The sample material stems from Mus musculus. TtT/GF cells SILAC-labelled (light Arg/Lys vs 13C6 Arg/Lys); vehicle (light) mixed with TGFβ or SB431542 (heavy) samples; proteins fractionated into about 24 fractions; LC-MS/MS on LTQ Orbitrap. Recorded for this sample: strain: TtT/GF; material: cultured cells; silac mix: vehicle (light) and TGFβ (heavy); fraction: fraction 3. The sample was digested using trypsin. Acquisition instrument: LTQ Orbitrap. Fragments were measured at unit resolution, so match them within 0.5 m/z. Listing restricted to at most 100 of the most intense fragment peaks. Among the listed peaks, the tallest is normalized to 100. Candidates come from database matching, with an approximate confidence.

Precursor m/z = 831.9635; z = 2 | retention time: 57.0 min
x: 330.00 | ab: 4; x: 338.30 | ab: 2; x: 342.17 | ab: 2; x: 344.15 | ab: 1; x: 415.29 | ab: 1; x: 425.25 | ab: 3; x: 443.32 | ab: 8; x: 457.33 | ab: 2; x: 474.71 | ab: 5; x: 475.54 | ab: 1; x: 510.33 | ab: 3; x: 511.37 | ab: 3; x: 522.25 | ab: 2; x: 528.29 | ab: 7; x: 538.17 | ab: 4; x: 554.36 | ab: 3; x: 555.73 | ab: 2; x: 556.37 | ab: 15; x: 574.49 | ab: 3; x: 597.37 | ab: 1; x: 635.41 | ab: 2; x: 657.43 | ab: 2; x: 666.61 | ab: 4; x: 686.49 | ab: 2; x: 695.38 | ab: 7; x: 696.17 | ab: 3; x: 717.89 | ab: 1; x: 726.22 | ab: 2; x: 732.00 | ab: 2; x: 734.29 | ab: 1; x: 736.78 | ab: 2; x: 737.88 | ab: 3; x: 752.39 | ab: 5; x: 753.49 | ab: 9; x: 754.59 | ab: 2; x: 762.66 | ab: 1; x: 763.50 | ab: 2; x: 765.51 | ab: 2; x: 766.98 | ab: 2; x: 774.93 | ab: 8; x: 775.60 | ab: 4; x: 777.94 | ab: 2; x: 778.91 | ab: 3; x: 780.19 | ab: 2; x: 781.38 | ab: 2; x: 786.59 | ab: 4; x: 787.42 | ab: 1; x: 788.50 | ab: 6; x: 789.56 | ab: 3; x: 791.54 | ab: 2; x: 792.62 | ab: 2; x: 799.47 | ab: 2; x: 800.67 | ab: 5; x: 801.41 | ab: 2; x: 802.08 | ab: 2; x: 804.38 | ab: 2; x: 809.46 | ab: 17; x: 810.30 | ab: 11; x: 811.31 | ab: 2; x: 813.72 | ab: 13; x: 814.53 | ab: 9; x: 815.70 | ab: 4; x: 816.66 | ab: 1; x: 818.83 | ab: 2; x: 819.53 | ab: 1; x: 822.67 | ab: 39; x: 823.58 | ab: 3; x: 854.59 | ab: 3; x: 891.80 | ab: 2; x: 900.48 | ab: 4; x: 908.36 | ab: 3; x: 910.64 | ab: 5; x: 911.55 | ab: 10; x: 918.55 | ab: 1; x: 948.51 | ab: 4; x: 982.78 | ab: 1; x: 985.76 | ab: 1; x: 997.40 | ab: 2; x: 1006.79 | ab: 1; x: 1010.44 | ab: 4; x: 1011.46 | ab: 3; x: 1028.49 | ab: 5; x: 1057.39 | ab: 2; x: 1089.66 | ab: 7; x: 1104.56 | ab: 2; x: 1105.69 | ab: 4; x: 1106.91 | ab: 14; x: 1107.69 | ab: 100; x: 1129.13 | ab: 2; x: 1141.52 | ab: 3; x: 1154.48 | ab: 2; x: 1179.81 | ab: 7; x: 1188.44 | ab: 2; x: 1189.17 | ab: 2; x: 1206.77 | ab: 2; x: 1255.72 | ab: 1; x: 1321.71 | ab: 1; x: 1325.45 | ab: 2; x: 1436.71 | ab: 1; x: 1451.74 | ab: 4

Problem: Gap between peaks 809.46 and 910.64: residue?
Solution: Gap of 101.18 observed, consistent with residue mass 101.05 for threonine (T).

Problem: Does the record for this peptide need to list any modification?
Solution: Reportable modification: yes; a heavy SILAC label on K16.

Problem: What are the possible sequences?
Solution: ILDDVPVGTSPTTTLK(+6.02) (prob. 99%)

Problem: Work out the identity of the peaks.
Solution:
753.49	y7
854.59	y8
911.55	y9
1107.69	y11
554.36	y11^2
1206.77	y12
775.60	y15^2
556.37	b5
752.39	b7
809.46	b8
910.64	b9
1089.66	y11-H2O
528.29	a5
822.67	p-H2O^2
754.59	y7 M+1
810.30	b8 M+1

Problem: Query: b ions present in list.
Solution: b5, b7, b8 and b9.

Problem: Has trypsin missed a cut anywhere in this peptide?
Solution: No site was missed.